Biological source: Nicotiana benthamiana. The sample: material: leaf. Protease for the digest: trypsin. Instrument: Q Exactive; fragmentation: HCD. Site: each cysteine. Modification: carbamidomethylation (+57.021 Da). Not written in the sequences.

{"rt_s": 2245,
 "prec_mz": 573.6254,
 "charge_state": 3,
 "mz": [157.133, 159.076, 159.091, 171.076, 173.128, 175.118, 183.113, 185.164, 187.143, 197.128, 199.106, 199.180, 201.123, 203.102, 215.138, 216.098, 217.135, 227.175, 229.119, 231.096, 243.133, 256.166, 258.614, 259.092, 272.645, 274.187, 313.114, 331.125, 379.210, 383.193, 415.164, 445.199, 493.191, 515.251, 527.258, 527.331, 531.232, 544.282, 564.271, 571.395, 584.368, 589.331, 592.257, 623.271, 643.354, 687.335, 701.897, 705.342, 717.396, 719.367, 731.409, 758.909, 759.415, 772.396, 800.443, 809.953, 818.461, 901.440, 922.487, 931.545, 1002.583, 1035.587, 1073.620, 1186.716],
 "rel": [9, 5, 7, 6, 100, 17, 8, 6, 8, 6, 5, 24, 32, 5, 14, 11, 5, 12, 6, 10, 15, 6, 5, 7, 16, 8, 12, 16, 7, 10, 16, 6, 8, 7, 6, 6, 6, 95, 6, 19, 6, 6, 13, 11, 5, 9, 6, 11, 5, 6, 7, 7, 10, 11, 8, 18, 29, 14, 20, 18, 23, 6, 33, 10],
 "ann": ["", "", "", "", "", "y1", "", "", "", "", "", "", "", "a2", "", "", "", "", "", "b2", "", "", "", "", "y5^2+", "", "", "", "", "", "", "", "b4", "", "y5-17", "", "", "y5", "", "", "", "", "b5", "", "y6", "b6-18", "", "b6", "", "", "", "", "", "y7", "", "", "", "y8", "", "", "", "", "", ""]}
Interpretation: TEFDVIIEEVPSNAR - 0.99
Chemical formula: C75H119N19O27
Precursor mass error: +1.2 ppm
Backbone bonds with an ion: 9 of 14
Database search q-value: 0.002
Precursor neutral mass: 1717.854 Da